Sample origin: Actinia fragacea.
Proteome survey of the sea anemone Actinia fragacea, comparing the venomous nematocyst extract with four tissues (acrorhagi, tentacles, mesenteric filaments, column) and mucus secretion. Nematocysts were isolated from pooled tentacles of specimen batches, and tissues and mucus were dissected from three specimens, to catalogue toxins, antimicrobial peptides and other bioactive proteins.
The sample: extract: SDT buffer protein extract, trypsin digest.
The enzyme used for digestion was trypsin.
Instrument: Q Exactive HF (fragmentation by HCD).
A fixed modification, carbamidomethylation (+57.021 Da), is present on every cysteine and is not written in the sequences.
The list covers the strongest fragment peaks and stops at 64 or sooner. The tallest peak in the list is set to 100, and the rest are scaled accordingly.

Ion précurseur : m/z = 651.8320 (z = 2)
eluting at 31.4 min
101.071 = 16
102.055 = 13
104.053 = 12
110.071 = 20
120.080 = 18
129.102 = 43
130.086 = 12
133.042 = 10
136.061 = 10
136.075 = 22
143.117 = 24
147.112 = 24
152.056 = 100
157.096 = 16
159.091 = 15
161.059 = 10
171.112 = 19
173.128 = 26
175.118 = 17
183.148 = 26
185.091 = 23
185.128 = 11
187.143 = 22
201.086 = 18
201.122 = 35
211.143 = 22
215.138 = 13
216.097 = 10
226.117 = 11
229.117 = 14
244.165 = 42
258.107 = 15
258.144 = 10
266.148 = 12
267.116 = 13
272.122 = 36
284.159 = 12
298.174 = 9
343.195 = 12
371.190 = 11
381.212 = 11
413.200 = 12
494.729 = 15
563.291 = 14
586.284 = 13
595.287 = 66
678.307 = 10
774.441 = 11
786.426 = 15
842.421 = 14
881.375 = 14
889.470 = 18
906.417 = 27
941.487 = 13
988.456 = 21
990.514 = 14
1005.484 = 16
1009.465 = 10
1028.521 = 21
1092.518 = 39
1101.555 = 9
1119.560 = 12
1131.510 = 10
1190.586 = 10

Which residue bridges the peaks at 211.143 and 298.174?
The difference is 87.031, which corresponds to serine (S), residue mass 87.032.

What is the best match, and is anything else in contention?
LPSVEVM(ox)EGTPK
Confidence in the match: firm

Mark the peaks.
{"102.055": "Imm-E", "104.053": "Imm-M", "129.102": "y1-H2O", "130.086": "y1-NH3", "147.112": "y1", "183.148": "a2", "211.143": "b2", "244.165": "y2", "266.148": "int(PSV-H2O)", "284.159": "int(PSV)", "298.174": "b3", "413.200": "int(PSVE)", "494.729": "y9-NH3^2", "563.291": "y11-CH4SO^2", "586.284": "y11-H2O^2", "595.287": "y11^2", "678.307": "y6", "842.421": "y8-CH4SO", "906.417": "y8", "941.487": "y9-CH4SO", "988.456": "y9-NH3", "1005.484": "y9", "1028.521": "y10-CH4SO", "1092.518": "y10"}
Probably co-isolated: IAETDGQLSTLR (2+, m/z 652.34): y1 175.118, b2 185.128, y7 774.441, y8 889.470, y9 990.514, y10 1119.560